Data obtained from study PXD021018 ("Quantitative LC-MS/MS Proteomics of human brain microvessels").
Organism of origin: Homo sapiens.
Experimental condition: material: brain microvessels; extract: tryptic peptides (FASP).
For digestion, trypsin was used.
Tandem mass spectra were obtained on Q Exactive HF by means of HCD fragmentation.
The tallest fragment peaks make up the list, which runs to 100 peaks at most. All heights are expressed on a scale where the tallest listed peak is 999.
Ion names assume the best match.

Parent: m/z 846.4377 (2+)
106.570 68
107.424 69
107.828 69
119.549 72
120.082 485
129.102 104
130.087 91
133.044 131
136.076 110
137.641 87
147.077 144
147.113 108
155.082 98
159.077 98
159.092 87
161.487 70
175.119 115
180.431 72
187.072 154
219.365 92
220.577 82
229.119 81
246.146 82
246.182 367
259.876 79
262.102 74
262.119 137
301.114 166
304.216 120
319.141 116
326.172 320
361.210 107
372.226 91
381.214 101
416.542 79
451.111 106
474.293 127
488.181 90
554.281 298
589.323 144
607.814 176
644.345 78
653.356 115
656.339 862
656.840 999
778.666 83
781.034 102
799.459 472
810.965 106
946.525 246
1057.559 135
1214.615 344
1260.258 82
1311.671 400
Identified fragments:
* 120.08 = imm. F
* 129.10 = y1-H2O
* 130.09 = y1-NH3
* 147.11 = y1
* 159.08 = a2
* 187.07 = b2
* 246.18 = y2
* 301.11 = b3
* 319.14 = internal NFG
* 326.17 = internal PLD
* 361.21 = y3
* 474.29 = y4
* 488.18 = b5-NH3
* 554.28 = internal PLDLD
* 589.32 = y5
* 653.36 = internal PLDLDV
* 799.46 = y7
* 946.53 = y8
* 1057.56 = y9-NH3
Sequence: ADNFGIQFPLDLDVK (near certain, 99%)
Monoisotopic mass: 1690.8566 Da; Precursor error: +2.5 ppm; Backbone bonds with an ion: 9 of 14; Organism: Homo sapiens; Precursor neutral mass: 1690.861 Da; Cleavage: one end was not made by the enzyme; Order not shown by the fragments: A1-D2, F4-Q7, P9-L10